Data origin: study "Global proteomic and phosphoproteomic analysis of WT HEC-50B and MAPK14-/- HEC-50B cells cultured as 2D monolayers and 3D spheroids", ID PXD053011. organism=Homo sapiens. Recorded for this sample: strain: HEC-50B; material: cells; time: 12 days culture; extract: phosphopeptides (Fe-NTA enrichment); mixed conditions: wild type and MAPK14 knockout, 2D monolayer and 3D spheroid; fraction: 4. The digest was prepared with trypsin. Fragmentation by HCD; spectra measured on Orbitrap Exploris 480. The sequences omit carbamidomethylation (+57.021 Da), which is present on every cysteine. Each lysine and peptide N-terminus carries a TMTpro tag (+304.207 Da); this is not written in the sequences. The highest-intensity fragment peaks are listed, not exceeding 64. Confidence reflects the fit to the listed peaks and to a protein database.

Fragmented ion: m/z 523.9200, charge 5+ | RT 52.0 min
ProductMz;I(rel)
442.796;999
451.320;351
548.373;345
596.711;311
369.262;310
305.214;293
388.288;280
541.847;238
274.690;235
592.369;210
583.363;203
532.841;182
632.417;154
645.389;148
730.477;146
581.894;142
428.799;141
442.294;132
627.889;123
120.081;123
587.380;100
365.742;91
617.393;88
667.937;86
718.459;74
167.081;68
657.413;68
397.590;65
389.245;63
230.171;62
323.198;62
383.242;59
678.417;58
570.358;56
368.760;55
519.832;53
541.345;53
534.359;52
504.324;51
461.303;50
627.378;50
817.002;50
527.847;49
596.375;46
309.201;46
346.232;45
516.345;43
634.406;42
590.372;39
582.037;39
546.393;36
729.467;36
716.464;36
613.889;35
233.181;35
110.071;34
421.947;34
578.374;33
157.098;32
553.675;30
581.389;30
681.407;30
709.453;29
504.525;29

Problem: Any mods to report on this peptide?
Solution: Yes, phosphorylation on S10.

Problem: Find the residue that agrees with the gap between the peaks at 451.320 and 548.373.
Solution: The step is 97.053; proline (P) has residue mass 97.053 and matches it.

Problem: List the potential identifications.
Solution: KFPTTATKIS(+79.97)PK - firm

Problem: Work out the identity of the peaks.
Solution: b2++ = 442.796 | y1 = 451.320 | y2 = 548.373 | b8+++ = 596.711 | b1++ = 369.262 | tag ion = 305.214 | b4++ = 541.847 | y2++ = 274.690 | b5++ = 592.369 | b5-H2O++ = 583.363 | b4-H2O++ = 532.841 | y6-H3PO4++ = 632.417 | y4-H3PO4 = 730.477 | y5-H3PO4++ = 581.894 | b6++ = 627.889 | F immonium = 120.081 | y4-H3PO4++ = 365.742 | y3-H3PO4 = 617.393 | y7-H3PO4++ = 667.937 | y8-H3PO4++ = 718.459 | b7++ = 678.417 | int. TK = 534.359 | parent-H3PO4^5 = 504.324 | y3-H3PO4++ = 309.201 | int. TK-H2O = 516.345 | b9+++ = 634.406 | int. KI = 546.393 | y6++ = 681.407 | parent-H3PO4^5 iso1 = 504.525

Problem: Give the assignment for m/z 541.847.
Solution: The ion b4++ accounts for m/z 541.847: the first 4 residues (KFPT), charge 2+.

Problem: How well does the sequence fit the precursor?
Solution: Calc. m/z 523.9194, error +1.2 ppm.

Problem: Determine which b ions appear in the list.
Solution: b1, b2, b4, b5, b6, b7, b8 and b9.

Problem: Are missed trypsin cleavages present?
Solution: 2, located after K1 and K8.